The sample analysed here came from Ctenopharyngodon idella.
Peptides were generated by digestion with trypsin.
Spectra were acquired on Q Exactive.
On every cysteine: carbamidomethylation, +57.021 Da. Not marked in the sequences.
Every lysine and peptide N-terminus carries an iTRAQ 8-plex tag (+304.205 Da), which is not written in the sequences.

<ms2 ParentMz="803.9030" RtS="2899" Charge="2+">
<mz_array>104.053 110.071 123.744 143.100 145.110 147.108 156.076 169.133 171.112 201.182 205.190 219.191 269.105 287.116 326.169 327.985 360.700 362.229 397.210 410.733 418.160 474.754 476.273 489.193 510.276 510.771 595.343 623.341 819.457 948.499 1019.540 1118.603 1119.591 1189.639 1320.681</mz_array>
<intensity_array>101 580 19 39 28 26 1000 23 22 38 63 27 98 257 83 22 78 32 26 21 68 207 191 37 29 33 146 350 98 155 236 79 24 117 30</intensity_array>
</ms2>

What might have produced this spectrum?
{"GNFPVEAVAMMH": "99%"}

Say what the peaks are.
156.08	y1 +H
287.12	y2 +M
418.16	y3 +M
489.19	y4 +A
362.23	b1 +G
476.27	b2 +N
623.34	b3 +F
819.46	b5 +PV
948.50	b6 +E
1019.54	b7 +A
1118.60	b8 +V
1189.64	b9 +A
1320.68	b10 +M
269.11	y2-H2O
595.34	a3
171.11	AV internal
326.17	PVE internal
104.05	Imm-M
110.07	Imm-H